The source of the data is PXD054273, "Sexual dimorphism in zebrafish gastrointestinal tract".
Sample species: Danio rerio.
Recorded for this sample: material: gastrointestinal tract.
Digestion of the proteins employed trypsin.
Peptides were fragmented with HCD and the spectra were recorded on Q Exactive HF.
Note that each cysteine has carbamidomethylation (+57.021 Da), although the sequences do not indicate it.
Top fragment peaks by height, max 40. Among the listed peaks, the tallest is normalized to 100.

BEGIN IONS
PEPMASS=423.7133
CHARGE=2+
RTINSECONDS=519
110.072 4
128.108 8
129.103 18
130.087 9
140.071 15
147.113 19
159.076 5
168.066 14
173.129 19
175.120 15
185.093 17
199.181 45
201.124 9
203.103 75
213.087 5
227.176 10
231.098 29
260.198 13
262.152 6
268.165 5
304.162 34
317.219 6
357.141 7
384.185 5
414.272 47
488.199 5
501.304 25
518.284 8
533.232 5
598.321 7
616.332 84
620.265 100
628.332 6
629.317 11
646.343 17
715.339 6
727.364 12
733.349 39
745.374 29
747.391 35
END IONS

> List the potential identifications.
* TEDSPGLK (secure)

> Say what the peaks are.
- y_1-H2O, 129.10
- y_1-NH3, 130.09
- y_1, 147.11
- internal SP, 185.09
- a_2, 203.10
- b_2-H2O, 213.09
- b_2, 231.10
- y_2, 260.20
- internal PGL, 268.17
- y_3, 317.22
- internal DSPG, 357.14
- y_4, 414.27
- y_5, 501.30
- y_6-H2O, 598.32
- y_6, 616.33
- y_7-H2O, 727.36
- y_7, 745.37

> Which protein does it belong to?
Protein transport protein Sec61 subunit beta (sec61b, Q6DGH3), residues 61 to 68.